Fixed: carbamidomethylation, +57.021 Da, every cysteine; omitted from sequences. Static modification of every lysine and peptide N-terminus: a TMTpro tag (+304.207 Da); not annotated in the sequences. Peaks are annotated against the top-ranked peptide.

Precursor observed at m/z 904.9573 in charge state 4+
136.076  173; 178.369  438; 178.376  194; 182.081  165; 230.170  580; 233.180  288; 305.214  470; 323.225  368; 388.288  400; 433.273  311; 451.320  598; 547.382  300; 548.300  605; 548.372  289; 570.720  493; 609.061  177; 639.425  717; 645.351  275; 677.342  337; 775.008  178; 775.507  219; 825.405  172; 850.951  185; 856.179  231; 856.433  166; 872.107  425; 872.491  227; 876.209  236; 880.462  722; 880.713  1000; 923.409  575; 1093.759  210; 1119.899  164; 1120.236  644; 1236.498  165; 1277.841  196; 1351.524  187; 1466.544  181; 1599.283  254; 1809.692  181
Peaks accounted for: 451.320 [y1], 1093.759 [y4], 547.382 [y4++], 1277.841 [y6], 639.425 [y6++], 570.720 [y7+++], 609.061 [y8+++], 433.273 [b1], 548.300 [b2], 677.342 [b3], 923.409 [b5], 1236.498 [b8-H3PO4], 1351.524 [b9-H3PO4], 1466.544 [b10-H3PO4], 1809.692 [b13-H3PO4], 880.462 [precursor-H3PO4++++], 305.214 [cleaved tag], 880.713 [precursor-H3PO4++++ 13C]
Suggested sequence: QDEMDES(ph)DDDLDDKPSPIKK
Estimated confidence: very high, 99%
Molecular formula: C126[13C]28H251N28[15N]8O57PS
Intensity explained: 54%
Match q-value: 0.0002
Source protein: Arf-GAP with SH3 domain, ANK repeat and PH domain-containing protein 1 (Asap1, Q9QWY8)
Protein positions: 726-745
Residues whose order the peaks leave open: M4-D5, E6-D12, P15-S16, P17-K19

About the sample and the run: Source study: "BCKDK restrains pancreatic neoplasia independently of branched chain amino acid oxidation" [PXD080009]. The analysed material came from Mus musculus. The sample: material: pancreas tissue; extract: phosphopeptide enrichment (Fe-NTA). Digestion: trypsin. Instrument and fragmentation method: Orbitrap Fusion Lumos, HCD.